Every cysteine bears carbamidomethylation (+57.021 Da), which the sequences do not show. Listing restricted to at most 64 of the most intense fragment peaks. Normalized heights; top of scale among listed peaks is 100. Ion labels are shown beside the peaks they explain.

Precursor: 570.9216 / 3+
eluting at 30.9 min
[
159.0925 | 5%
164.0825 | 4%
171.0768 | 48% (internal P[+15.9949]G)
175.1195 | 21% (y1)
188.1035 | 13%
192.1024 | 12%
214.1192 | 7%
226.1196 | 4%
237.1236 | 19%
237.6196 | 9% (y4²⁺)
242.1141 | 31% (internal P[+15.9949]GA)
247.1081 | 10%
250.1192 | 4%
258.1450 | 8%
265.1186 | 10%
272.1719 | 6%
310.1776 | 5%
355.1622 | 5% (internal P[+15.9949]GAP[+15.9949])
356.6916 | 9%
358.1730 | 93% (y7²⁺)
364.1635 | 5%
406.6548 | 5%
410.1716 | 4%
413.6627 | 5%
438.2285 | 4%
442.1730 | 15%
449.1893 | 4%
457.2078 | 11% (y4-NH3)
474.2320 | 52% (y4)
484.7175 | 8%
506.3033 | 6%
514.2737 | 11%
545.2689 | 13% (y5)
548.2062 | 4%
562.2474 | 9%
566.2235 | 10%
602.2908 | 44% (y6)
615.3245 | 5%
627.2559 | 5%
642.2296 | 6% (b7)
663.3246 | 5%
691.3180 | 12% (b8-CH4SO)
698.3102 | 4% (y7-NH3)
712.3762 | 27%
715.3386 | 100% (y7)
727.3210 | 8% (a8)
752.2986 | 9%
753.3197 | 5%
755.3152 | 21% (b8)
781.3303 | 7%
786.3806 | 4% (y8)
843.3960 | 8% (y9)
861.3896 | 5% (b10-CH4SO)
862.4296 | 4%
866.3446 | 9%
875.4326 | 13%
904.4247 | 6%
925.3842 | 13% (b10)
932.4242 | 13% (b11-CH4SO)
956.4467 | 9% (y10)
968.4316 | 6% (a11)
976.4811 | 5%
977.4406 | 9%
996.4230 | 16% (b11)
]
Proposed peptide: GADGM[+15.9949]HGLP[+15.9949]GAP[+15.9949]GAP[+15.9949]GER [medium] or GADGMH[+15.9949]GLP[+15.9949]GAP[+15.9949]GAP[+15.9949]GER [very low]
The doubt is over which residue is modified.
Neutral mass: 1709.743 Da

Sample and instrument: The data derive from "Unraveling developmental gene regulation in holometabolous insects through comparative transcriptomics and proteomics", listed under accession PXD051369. The sample analysed here came from Bombyx mori. The protein sample was treated with trypsin for digestion. The fragmentation method was HCD, and the measurements were made on Orbitrap Exploris 480.